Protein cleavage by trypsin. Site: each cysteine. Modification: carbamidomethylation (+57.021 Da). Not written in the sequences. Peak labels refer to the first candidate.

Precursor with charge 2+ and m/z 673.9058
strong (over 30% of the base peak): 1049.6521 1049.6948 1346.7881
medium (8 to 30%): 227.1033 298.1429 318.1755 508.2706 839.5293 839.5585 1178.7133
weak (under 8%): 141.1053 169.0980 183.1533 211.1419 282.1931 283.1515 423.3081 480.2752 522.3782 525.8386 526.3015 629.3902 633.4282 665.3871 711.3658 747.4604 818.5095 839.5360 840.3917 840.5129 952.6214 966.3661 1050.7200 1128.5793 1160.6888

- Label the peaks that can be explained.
  318.1755,y3
629.3902,y6
839.5360,y8
952.6214,y9
1049.6521,y10
1178.7133,y11
169.0980,b2
298.1429,b3
508.2706,b5
1160.6888,y11-H2O
665.3871,precursor-NH3(2+)
633.4282,internal PIPIVL

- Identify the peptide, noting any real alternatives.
    APEPIPIVLVGNK [near certain]

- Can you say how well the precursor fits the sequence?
  m/z calculated: 673.9057. Resulting error: +0.1 ppm.

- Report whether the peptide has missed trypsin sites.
  The peptide contains none.